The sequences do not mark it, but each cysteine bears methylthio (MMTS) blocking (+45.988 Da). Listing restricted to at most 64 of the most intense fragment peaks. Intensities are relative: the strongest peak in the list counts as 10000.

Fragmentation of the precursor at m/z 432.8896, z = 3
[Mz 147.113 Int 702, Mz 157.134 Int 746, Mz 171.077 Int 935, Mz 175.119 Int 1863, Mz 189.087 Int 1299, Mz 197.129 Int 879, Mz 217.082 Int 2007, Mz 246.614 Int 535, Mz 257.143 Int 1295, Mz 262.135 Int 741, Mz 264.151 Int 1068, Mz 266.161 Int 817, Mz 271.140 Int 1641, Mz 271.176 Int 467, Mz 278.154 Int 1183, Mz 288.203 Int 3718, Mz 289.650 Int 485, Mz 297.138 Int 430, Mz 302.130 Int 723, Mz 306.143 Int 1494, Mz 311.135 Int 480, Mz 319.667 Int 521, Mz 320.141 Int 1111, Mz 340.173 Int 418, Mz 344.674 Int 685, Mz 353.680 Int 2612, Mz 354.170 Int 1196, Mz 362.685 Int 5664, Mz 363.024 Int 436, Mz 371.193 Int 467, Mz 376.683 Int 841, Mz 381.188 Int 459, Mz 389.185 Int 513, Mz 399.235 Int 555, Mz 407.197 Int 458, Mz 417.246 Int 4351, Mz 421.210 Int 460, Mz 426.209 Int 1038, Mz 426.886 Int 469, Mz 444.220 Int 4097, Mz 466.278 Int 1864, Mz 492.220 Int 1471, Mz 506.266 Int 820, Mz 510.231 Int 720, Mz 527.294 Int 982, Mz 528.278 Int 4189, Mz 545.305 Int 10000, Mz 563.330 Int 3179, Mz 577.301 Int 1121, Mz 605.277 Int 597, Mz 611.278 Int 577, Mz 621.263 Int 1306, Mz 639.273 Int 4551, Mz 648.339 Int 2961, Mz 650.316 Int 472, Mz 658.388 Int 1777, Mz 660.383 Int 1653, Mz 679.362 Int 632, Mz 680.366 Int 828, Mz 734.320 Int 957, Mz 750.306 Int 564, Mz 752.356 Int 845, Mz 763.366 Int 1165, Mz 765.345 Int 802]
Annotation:
m/z 175.119: y(1)
m/z 288.203: y(2)
m/z 417.246: y(3)
m/z 545.305: y(4)
m/z 658.388: y(5)
m/z 266.161: b(2)
m/z 381.188: b(3)
m/z 510.231: b(4)
m/z 639.273: b(5)
m/z 320.141: b(5)^2
m/z 752.356: b(6)
m/z 376.683: b(6)^2
m/z 271.176: y(2)-17
m/z 399.235: y(3)-18
m/z 527.294: y(4)-18
m/z 528.278: y(4)-17
m/z 264.151: y(4)-18^2
m/z 492.220: b(4)-18
m/z 246.614: b(4)-18^2
m/z 621.263: b(5)-18
m/z 311.135: b(5)-18^2
m/z 611.278: a(5)
m/z 426.886: p-18^3
m/z 371.193: internal EIQ
Likeliest peptide: HKDEEIQELR
Estimated confidence: confident
Modified residues: none
Share of listed intensity explained: 46%
From protein: Kinesin-like protein KIF20B (Kif20b, Q80WE4)
Species: Mus musculus
Order not shown by the fragments: H1-K2

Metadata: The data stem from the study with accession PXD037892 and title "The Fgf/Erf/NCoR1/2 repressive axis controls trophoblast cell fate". The origin of the sample is Mus musculus. Sample conditions: strain: TSGFP trophoblast stem cell line; material: trophoblast stem cells; genotype: Tbl1x-3xFlag overexpression; treatment: PD0325901; dose: 3 µM; extract: anti-FLAG co-immunoprecipitation of nuclear extract, on-bead digest; method: Orbitrap Fusion Lumos. Peptides were produced with trypsin as the protease. Which fragmentation method? HCD.